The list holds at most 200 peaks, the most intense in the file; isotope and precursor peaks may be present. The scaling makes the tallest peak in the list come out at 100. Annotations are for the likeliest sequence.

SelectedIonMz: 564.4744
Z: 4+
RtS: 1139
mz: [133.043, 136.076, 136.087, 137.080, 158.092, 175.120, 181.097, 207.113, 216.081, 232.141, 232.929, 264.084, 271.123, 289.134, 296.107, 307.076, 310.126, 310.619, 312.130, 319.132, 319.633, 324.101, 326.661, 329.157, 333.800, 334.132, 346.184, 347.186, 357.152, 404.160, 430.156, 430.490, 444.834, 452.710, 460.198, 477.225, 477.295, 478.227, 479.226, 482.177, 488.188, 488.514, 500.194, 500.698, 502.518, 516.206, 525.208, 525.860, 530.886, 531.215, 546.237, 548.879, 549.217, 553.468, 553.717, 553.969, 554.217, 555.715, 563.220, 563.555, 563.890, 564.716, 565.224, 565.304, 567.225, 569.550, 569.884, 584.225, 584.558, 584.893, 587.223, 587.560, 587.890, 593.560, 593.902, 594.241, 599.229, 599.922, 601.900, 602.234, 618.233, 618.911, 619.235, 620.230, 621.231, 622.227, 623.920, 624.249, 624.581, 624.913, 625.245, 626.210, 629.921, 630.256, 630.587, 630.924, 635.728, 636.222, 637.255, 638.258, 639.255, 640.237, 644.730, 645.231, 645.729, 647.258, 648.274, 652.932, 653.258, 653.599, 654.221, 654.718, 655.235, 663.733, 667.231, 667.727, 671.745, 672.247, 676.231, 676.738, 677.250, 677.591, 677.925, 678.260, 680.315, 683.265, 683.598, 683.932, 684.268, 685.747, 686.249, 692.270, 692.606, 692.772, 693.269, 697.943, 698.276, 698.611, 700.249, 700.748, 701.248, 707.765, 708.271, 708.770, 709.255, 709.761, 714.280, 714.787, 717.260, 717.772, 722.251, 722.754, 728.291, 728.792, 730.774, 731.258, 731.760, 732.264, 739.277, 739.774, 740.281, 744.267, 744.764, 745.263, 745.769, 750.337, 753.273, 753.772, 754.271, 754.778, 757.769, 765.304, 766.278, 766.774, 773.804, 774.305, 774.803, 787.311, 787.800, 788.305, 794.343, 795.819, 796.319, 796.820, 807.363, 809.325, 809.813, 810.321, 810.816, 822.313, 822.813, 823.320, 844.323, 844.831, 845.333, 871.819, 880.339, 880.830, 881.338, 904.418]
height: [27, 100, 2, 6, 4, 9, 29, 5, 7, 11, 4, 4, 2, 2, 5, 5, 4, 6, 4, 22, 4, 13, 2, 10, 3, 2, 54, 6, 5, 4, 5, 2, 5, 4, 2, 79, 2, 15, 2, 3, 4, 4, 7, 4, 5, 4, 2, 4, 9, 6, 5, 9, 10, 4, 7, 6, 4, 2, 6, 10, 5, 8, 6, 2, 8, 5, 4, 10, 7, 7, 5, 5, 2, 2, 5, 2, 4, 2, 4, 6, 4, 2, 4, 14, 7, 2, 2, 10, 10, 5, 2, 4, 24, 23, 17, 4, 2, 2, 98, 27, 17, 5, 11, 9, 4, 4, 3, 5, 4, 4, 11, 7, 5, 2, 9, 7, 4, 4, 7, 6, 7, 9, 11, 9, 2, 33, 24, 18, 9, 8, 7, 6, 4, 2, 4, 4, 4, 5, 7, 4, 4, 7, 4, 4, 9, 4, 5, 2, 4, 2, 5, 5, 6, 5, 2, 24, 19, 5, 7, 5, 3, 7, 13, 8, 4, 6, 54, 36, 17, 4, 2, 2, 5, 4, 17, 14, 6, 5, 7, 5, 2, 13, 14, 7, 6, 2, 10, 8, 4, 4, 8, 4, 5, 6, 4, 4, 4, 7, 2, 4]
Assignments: {"175.120": "y1 +R", "232.141": "y2 +G", "346.184": "y3 +N", "477.225": "y4 +M", "637.255": "y5 +C[Carbamidomethyl]", "319.132": "y5++", "750.337": "y6 +I", "807.363": "y7 +G", "904.418": "y8 +P", "452.710": "y8++", "697.943": "y17+++", "324.101": "b2 +YC[Carbamidomethyl]", "567.225": "b4 +KD", "680.315": "b5 +I", "676.231": "b10++", "753.273": "b12++ +PG", "809.813": "b13++ +I", "158.092": "y1-NH3", "329.157": "y3-NH3", "460.198": "y4-NH3", "620.230": "y5-NH3", "310.619": "y5-NH3++", "667.231": "b10-H2O++", "744.267": "b12-H2O++", "744.764": "b12-NH3++", "880.830": "b14-H2O++", "296.107": "a2", "289.134": "internal-C[Carbamidomethyl]K", "404.160": "internal-C[Carbamidomethyl]KD", "133.043": "immonium C(cam)", "136.076": "immonium Y", "137.080": "immonium Y M+1", "319.633": "y5++ M+1", "347.186": "y3 M+1", "478.227": "y4 M+1", "621.231": "y5-NH3 M+1", "638.258": "y5 M+1", "639.255": "y5 M+2", "667.727": "b10-H2O++ M+1", "676.738": "b10++ M+1", "698.276": "y17+++ M+1", "698.611": "y17+++ M+2", "745.263": "b12-NH3++ M+1", "745.769": "b12-NH3++ M+2", "753.772": "b12++ M+1", "754.271": "b12++ M+2", "754.778": "b12++ M+3", "810.321": "b13++ M+1", "810.816": "b13++ M+2", "881.338": "b14-H2O++ M+1"}
Best match: YC[Carbamidomethyl]KDINEC[Carbamidomethyl]ETPGIC[Carbamidomethyl]MNGR plus a calcium ion in place of two protons (+37.947 Da), site not determined - 90%
Measured neutral mass: 2253.868 Da

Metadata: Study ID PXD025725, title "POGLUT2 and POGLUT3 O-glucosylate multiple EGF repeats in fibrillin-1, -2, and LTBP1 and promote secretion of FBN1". organism=Homo sapiens. Sample conditions: strain: HEK293T; material: recombinant protein purified from conditioned medium; genotype: POGLUT2 and POGLUT3 double knockout; protein: FBN1 N-terminal fragment. The peptides result from digestion with trypsin. The fragmentation method was HCD, and the measurements were made on Q Exactive.